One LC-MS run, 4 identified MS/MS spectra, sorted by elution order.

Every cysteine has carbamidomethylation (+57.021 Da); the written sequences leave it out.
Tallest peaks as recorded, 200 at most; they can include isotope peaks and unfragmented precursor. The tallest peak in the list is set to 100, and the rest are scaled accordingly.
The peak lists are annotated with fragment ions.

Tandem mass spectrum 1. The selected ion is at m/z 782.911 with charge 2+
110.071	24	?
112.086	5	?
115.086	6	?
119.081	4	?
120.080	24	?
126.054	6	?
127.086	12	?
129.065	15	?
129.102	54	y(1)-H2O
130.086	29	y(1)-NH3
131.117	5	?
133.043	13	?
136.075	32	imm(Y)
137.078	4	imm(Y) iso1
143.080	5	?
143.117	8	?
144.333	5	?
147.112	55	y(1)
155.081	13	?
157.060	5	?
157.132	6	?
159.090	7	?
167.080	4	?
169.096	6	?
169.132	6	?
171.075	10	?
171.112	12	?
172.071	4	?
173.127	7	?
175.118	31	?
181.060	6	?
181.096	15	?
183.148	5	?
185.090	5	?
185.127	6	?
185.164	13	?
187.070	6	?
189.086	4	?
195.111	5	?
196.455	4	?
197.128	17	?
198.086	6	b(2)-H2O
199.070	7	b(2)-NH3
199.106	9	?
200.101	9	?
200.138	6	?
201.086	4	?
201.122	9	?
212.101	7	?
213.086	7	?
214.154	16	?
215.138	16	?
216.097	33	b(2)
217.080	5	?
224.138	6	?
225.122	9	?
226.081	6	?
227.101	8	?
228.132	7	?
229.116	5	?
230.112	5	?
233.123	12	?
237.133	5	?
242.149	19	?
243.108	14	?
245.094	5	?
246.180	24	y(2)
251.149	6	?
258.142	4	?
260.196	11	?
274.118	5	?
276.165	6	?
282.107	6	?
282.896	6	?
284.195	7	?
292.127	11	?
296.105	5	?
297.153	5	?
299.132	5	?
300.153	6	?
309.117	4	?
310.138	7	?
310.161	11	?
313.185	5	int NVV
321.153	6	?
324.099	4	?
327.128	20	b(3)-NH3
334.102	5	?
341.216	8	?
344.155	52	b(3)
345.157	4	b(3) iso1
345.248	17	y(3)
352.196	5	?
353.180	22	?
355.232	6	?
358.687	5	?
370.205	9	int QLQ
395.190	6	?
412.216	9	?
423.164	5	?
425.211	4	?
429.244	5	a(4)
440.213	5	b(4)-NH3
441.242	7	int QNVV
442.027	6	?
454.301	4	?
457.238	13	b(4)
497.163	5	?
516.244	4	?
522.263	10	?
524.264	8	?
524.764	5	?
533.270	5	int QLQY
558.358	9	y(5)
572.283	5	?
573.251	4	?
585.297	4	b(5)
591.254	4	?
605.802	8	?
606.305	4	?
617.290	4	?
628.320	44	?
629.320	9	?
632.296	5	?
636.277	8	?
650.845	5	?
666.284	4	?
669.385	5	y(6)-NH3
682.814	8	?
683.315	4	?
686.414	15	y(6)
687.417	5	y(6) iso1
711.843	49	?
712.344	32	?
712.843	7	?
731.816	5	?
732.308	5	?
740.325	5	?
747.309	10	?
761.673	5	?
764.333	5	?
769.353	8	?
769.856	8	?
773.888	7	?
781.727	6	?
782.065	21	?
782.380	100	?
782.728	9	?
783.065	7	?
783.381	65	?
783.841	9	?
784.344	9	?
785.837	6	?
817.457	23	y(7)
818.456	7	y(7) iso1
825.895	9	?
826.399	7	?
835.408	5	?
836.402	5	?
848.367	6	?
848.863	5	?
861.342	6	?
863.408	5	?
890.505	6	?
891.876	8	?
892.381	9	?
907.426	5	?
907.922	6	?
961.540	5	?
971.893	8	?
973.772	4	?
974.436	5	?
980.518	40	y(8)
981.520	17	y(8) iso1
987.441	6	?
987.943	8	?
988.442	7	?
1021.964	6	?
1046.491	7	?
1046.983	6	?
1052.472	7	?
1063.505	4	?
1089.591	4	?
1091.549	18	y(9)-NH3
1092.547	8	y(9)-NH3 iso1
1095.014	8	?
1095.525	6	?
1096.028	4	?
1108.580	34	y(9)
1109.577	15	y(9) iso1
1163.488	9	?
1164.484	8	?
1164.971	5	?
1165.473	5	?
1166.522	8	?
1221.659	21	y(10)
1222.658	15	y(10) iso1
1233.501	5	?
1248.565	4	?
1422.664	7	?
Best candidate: TNQLQYMQNVVVK, confident
Molecular formula: C68H113N19O21S; Explained intensity: 30%; Bonds covered: 10 of 12; Protein match: Bromodomain containing 3 (BRD3, A0A671TN89); Position in protein: 11-23; Precursor neutral mass: 1563.807 Da; Residues whose order the peaks leave open: T1-N2, N9-V10

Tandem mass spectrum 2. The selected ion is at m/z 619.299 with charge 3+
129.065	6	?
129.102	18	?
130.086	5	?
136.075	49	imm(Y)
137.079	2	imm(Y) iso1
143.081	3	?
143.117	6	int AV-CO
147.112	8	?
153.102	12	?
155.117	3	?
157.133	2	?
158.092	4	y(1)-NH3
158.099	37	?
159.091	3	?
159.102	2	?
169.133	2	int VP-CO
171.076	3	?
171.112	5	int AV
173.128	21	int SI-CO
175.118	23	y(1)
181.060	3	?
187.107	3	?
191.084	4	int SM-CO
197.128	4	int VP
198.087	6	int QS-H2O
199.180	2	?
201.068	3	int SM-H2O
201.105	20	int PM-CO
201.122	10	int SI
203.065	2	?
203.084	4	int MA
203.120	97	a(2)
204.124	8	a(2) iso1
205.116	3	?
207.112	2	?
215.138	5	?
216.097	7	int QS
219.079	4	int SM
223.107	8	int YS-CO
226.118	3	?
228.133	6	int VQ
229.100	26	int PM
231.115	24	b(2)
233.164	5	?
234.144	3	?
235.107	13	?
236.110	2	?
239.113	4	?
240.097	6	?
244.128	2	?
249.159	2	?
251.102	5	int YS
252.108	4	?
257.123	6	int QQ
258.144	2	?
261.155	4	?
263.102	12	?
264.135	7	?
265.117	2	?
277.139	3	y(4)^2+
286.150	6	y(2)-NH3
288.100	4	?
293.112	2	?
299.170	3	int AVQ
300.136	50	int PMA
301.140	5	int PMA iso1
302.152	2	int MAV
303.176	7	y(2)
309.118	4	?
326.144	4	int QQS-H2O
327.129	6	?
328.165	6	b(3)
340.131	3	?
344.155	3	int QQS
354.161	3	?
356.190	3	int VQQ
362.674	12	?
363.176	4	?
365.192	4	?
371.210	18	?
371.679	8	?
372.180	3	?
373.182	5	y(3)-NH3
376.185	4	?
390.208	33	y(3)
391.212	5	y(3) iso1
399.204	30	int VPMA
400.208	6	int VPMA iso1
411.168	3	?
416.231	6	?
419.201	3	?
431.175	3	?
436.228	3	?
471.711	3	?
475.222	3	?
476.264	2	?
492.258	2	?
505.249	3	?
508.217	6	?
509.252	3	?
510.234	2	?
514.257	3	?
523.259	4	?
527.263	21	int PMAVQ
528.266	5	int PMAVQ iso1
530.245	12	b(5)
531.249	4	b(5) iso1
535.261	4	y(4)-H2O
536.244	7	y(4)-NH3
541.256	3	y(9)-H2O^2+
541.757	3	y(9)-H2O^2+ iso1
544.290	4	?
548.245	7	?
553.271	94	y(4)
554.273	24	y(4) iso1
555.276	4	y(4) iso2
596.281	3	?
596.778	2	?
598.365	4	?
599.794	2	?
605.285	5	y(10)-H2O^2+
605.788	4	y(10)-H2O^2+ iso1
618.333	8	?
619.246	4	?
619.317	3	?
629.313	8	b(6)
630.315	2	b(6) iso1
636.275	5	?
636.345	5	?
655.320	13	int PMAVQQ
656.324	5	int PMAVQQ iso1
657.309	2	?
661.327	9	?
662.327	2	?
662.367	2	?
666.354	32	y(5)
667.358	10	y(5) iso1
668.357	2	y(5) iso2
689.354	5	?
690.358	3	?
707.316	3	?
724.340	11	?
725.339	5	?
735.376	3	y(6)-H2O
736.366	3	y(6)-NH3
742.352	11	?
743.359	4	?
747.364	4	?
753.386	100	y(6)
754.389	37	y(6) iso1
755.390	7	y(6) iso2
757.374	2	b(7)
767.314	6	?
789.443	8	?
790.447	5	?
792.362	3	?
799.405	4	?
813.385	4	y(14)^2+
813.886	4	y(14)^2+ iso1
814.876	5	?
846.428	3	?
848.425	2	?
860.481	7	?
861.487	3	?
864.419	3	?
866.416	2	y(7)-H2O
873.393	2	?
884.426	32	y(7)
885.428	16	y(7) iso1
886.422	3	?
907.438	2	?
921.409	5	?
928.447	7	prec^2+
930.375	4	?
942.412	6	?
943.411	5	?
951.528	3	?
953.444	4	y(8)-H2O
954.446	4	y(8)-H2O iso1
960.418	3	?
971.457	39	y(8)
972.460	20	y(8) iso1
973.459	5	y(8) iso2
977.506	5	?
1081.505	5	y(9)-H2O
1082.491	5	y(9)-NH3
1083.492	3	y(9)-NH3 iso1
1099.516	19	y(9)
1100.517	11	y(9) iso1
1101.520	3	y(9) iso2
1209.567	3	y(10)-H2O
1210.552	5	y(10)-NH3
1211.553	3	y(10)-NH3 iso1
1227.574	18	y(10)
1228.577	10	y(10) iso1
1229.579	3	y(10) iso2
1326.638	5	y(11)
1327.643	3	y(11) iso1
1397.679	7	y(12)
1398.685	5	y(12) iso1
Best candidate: MVPMAVQQSMSIYSQR, confident
Molecular formula: C78H130N22O24S3; Explained intensity: 70%; Bonds covered: 14 of 15; Protein match: Programmed cell death 6-interacting protein (pdcd6ip, A0A671U1Q6); Position in protein: 357-372; Precursor neutral mass: 1854.875 Da; Residues whose order the peaks leave open: M1-V2

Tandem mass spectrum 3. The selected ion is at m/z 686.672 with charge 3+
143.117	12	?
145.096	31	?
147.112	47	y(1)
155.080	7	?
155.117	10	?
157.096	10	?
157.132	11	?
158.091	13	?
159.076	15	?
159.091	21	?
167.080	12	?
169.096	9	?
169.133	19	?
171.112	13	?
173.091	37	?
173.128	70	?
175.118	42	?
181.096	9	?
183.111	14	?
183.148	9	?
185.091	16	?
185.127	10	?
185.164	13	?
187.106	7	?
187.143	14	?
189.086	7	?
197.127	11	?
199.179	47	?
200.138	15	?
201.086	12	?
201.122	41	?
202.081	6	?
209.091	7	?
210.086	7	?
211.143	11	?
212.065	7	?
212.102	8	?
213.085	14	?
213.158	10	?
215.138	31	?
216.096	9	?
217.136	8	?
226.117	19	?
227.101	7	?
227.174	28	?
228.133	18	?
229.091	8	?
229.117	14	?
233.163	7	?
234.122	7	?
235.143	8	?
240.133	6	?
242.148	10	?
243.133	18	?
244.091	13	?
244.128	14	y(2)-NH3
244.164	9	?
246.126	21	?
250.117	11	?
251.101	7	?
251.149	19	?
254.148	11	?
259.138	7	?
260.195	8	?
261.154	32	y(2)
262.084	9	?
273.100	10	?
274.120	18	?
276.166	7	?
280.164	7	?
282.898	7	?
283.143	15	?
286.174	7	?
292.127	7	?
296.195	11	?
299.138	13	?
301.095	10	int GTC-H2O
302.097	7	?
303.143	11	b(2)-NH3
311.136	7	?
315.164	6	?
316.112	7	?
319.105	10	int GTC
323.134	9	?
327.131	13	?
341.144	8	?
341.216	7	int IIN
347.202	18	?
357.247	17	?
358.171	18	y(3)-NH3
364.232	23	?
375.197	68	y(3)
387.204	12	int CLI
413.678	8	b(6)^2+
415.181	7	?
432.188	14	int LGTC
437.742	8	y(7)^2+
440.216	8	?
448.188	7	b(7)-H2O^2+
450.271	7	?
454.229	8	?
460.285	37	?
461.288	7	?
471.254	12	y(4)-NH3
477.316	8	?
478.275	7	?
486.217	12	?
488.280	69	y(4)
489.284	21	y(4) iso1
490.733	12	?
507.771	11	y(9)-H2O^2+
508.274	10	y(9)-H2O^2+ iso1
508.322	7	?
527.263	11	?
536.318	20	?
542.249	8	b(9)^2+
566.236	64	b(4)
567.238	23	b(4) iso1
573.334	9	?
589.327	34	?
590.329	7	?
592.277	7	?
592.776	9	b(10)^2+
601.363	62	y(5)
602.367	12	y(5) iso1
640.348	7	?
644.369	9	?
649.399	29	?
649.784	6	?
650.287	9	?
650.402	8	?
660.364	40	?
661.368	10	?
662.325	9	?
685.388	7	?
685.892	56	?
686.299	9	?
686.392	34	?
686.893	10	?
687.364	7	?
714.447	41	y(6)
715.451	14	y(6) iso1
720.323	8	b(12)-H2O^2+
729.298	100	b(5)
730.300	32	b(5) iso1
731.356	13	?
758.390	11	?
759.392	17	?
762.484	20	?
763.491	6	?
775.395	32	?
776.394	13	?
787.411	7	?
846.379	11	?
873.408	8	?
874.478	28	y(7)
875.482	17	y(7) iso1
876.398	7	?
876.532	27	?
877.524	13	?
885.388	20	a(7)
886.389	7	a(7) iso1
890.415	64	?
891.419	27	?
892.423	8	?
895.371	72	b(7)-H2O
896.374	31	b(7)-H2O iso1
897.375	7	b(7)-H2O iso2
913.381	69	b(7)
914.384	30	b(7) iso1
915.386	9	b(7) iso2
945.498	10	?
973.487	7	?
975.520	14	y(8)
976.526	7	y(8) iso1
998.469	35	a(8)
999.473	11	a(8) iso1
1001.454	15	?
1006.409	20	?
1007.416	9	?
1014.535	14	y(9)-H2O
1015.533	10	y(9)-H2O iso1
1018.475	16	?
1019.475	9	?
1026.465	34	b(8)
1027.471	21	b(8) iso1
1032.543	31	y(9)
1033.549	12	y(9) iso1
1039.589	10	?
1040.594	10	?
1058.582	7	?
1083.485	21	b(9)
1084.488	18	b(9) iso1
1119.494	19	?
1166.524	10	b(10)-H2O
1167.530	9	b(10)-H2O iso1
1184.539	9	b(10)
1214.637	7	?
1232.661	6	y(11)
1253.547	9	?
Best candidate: YRMDYPSLGTCLIINNK, fairly confident
Molecular formula: C90H144N24O27S2; Explained intensity: 39%; Bonds covered: 13 of 16; Protein match: Caspase-3 (CASP3, A0A671VEE6); Position in protein: 52-68; Precursor neutral mass: 2056.994 Da; Residues whose order the peaks leave open: Y1-D4

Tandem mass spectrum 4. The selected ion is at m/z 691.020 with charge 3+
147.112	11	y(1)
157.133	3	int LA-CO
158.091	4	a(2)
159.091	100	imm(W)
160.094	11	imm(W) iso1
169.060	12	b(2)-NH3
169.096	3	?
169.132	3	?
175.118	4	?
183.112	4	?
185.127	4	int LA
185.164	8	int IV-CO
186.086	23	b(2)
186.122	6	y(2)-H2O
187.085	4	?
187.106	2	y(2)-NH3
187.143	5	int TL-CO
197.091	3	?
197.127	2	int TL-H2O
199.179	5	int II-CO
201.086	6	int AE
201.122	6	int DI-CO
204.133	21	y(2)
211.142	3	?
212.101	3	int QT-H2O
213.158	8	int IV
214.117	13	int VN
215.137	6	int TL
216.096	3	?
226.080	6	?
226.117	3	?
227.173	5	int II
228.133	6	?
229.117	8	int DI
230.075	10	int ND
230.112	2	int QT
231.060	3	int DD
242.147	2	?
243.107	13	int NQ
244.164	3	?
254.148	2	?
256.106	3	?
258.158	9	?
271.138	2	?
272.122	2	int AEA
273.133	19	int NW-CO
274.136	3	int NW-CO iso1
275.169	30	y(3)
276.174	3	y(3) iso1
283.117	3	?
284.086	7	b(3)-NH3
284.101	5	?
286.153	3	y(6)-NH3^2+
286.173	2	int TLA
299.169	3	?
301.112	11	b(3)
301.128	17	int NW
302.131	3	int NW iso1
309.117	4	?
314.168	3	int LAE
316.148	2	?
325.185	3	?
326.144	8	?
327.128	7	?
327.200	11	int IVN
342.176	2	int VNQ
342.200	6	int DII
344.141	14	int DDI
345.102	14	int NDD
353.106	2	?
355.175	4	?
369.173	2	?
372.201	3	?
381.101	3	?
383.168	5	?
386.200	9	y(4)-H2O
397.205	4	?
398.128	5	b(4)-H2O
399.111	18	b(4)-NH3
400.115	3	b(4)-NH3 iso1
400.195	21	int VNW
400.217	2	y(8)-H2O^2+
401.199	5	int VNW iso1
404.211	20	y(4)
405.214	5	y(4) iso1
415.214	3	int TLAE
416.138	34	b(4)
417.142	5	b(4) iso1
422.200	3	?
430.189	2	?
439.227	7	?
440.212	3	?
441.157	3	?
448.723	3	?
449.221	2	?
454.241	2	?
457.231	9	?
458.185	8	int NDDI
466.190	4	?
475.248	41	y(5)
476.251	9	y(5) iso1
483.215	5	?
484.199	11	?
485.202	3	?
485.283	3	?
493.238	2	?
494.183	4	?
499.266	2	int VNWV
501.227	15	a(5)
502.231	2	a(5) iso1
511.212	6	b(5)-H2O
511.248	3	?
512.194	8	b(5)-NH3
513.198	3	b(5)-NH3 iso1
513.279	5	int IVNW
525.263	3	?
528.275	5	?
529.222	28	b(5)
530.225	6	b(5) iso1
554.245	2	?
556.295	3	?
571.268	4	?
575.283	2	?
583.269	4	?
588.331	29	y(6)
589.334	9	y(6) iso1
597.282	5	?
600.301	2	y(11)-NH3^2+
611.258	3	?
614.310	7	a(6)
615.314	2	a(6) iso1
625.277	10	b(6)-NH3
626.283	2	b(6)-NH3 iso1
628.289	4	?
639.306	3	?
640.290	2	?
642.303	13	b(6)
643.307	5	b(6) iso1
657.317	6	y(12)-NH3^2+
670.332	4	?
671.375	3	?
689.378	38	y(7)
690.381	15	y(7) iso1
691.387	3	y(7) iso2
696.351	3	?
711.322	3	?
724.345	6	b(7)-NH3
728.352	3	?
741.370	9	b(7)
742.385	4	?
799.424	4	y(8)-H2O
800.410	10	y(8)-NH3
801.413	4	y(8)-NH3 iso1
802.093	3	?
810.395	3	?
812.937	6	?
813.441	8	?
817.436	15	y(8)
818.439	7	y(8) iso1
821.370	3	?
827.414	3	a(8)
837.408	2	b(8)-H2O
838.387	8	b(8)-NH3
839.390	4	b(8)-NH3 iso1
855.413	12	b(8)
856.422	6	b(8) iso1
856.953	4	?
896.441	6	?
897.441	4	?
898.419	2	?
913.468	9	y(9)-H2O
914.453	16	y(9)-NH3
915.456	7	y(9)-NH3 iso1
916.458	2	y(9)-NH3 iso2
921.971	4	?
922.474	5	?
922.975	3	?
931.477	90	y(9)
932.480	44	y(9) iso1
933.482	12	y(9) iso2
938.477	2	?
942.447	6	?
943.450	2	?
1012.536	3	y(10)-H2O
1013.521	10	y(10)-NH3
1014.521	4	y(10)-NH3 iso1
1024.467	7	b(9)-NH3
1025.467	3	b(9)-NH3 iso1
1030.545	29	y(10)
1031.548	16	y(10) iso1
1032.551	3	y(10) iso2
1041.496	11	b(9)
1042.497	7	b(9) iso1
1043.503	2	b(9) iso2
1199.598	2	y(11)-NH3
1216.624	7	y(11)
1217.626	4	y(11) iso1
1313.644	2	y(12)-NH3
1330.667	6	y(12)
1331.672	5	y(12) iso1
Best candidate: ANDDIIVNWVNQTLAEAGK, confident
Molecular formula: C90H143N25O31; Explained intensity: 80%; Bonds covered: 17 of 18; Protein match: Plastin-3 (PLS3, A0A671X3I5); Position in protein: 518-536; Precursor neutral mass: 2070.038 Da; Residues whose order the peaks leave open: A1-N2

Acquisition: This sample is of Sparus aurata origin. Sample conditions: material: skin mucus; treatment: hypoxia. Protease: trypsin. These spectra were measured on Q Exactive.